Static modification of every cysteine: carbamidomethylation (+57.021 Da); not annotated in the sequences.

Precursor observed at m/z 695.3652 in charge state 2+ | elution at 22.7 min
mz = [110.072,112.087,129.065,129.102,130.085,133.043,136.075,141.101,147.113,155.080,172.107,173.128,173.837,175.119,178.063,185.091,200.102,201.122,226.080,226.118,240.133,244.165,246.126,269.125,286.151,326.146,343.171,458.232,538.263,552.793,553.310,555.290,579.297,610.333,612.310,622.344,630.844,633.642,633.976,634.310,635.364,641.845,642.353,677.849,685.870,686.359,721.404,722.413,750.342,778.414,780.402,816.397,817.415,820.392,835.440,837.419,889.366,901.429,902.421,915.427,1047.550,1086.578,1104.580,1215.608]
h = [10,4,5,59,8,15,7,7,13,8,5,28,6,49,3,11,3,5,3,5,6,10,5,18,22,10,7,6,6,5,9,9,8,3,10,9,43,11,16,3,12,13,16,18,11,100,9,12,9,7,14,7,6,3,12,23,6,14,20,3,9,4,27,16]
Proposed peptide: ERGPIGPAGPPGER [99%]
Modifications: none; Molecular formula: C59H96N20O19; Calculated mass: 1388.7161 Da; Mass error: -0.2 ppm; Intensity explained: 52%; Bonds covered: 10 of 13; Protein: Collectin-12 (COLEC12, Q5KU26); Position in protein: 483-496; Organism: Homo sapiens; Cleavage: one end was not made by the enzyme
Labelled peaks:
p-H2O++ 686.359
y1 175.119
y13++ 630.844
y12 1104.580
y9 837.419
b2 286.151
b2-NH3 269.125
b13 1215.608
y8 780.402
b9 835.440
b3-NH3 326.146
y6 612.310
y5 555.290
b5 553.310
y11 1047.550
GP internal 155.080
b8 778.414
b3 343.171
y5-NH3 538.263
y4 458.232
GPA internal 226.118
AG internal 129.065
y12++ 552.793
immonium R-NH3 112.087
b12 1086.578
y9-NH3 820.392
b6 610.333

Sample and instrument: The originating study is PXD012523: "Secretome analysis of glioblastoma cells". Species: Homo sapiens. The sample: strain: LN308 glioblastoma cell line; material: conditioned medium (secretome); medium: serum-free DMEM; extract: ethanol-precipitated proteins, tryptic digest. The peptides come from proteins digested with trypsin. Tandem mass spectra were obtained on Q Exactive by means of HCD fragmentation.